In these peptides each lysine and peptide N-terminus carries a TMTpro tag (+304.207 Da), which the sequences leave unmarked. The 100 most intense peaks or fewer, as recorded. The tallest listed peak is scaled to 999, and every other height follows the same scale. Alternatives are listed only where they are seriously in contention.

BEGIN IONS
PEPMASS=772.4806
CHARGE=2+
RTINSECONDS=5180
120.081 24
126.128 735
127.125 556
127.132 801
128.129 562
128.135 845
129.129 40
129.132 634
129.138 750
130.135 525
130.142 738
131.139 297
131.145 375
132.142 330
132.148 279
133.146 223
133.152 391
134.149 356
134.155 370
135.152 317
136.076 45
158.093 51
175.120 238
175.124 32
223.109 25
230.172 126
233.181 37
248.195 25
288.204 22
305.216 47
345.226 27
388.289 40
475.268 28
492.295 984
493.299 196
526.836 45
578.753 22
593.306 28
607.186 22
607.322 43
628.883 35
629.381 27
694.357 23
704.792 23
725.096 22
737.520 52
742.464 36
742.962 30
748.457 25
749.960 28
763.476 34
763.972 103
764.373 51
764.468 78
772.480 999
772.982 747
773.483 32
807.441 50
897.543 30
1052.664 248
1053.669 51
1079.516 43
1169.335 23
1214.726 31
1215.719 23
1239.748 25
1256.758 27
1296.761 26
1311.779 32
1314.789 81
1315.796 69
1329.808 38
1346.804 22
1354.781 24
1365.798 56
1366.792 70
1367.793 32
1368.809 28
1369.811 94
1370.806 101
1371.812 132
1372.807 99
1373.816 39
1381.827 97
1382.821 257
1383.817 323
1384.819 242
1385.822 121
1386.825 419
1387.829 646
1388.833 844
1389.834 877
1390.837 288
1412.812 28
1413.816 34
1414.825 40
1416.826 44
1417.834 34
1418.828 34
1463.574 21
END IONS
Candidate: KLSDFGIR
Posterior probability: 0.99
Modified residues: only the fixed ones | Monoisotopic mass: 1542.9379 Da | Intensity explained: 69% | Protein's organism: Mus musculus
Annotation:
120.081: imm(F)
126.128: reporter
127.125: reporter
127.132: reporter
128.129: reporter
128.135: reporter
129.129: reporter
129.132: reporter
129.138: reporter
130.135: reporter
130.142: reporter
131.139: reporter
131.145: reporter
132.142: reporter
132.148: reporter
133.146: reporter
133.152: reporter
134.149: reporter
134.155: reporter
135.152: reporter
158.093: y1-NH3
175.120: y1
288.204: y2
305.216: intact tag
345.226: y3
475.268: y4-NH3
492.295: y4
493.299: y4 M+1
526.836: b4^2+
607.322: y5
628.883: b6^2+
629.381: b6^2+ M+1
694.357: y6
737.520: b1
763.476: precursor-H2O^2+
763.972: precursor-NH3^2+
764.468: precursor-NH3^2+ M+1
772.480: precursor^2+
772.982: precursor^2+ M+1
773.483: precursor^2+ M+2
807.441: y7
1052.664: b4
1053.669: b4 M+1
1256.758: b6

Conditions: Sample: Mus musculus. The study examines how protein solubility in mouse cerebellum changes with age, profiling soluble and insoluble (insolubilome) tissue fractions. Samples were pooled in one 18-plex TMT set, and each run is one basic pH reverse phase fraction of that pooled mix. Cleaved with trypsin. Instrument = Orbitrap Exploris 480; fragmentation = HCD.